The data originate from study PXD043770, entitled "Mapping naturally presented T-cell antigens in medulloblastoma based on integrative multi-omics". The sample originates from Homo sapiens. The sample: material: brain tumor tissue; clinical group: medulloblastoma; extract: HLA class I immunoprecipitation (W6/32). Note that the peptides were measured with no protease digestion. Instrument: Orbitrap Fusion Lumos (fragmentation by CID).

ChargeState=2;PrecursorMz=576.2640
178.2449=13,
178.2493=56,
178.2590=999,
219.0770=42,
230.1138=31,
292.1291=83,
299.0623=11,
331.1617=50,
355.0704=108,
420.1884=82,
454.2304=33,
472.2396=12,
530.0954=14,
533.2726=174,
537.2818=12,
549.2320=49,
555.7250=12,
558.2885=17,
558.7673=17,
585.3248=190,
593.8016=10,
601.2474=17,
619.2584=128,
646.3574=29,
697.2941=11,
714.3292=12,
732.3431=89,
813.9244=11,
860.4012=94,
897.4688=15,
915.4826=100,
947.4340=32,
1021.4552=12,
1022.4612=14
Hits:
1. ESSDSLLQSW: 99%
PTMs: none; Formula: C49H74N12O20; Calculated mass: 1150.5142 Da; Intensity explained: 29%; Bond coverage: 5 of 9; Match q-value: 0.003; Taxon: Homo sapiens; Residues whose order the peaks leave open: E1-S5
Labelled peaks:
- 292.1291: y2
- 420.1884: y3
- 533.2726: y4
- 646.3574: y5
- 619.2584: b6
- 732.3431: b7
- 860.4012: b8
- 947.4340: b9
- 601.2474: b6-H2O
- 714.3292: b7-H2O